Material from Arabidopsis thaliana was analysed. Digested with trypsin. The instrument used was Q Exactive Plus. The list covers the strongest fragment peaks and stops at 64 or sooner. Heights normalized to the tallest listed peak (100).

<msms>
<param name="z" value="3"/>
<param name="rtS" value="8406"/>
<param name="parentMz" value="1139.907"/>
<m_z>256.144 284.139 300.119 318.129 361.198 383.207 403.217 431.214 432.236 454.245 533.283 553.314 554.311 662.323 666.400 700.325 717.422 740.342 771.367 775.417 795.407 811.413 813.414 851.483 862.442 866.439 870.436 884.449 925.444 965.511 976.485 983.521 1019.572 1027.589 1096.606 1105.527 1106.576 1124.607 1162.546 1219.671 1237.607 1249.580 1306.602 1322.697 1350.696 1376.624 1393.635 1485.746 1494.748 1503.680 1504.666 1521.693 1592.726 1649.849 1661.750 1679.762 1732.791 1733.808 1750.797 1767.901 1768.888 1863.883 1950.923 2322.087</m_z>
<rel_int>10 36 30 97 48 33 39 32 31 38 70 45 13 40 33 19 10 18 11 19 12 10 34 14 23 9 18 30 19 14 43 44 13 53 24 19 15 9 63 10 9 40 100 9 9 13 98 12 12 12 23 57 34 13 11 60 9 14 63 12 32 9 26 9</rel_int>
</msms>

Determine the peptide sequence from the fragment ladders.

For precursor m/z 1139.907 and charge 3+: neutral mass 3416.699 Da.

y ions, from the C-terminus, starting at water plus a proton (19.018):
y2 361.198: +342.180 = a gap (could be R + W, in either order)
y3 432.236: +71.038 = A
y4 533.283: +101.047 = T
y5 662.323: +129.040 = E
y6 775.417: +113.094 = L/I
y7 862.442: +87.025 = S
y8 976.485: +114.043 = N
y9 1105.527: +129.042 = E
y10 1162.546: +57.019 = G
y11 1249.580: +87.034 = S
y12 1306.602: +57.022 = G
y13 1393.635: +87.033 = S
y14 1521.693: +128.058 = Q
y15 1592.726: +71.033 = A
y16 1679.762: +87.036 = S
y17 1750.797: +71.035 = A
y18 1863.883: +113.086 = L/I
y19 1950.923: +87.040 = S
y ion 2322.087: +371.164 = a gap, not read here
Remainder from the last y ion to MH+: 1095.62 = a gap, not read here

The b ions, taken from the N-terminus, build up from a proton (1.007):
b ion 318.129: +317.122 = a gap (could be M + W, in either order)
b ion 431.214: +113.085 = L/I
b ion 813.414: +382.200 = a gap, not read here
b ion 884.449: +71.035 = A
b ion 983.521: +99.072 = V
b ion 1096.606: +113.085 = L/I

Together the steps give (317.122 Da)L(382.200 Da)AVL(371.164 Da)SLASAQSGSGENSLETA(342.180 Da), with each open stretch written as its mass. L is written for L/I.

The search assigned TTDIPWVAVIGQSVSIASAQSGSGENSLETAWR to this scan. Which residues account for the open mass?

TTD weighs 317.122, for the gap of 317.122.
PWV weighs 382.200, for the gap of 382.200.
GQSV weighs 371.180, for the gap of 371.164.
WR weighs 342.180, for the gap of 342.180.
Peptide mass: 3416.685 Da (calculated).

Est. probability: 99%
Assigned peaks:
1306.602: y12
1393.635: y13
318.129: b3
533.283: y4
1162.546: y10
1750.797: y17
1679.762: y16
1521.693: y14
361.198: y2
553.314: internal-PWVAV
983.521: b9
976.485: y8
1249.580: y11
662.323: y5
403.217: a4
454.245: internal-PWVA
284.139: internal-PW
813.414: b7
1592.726: y15
383.207: internal-PWV
666.400: internal-PWVAVI
431.214: b4
432.236: y3
300.119: b3-H2O
884.449: b8
1950.923: y19
1096.606: b10
1504.666: y14-NH3
862.442: y7
775.417: y6
1105.527: y9
965.511: b9-H2O
1733.808: y17-H2O 13C
795.407: b7-H2O
1503.680: y14-H2O
1485.746: y29-NH3++
1661.750: y16-H2O
256.144: internal-PW-CO
1350.696: b13-H2O
1863.883: y18
2322.087: y23
1732.791: y17-H2O
866.439: b8-H2O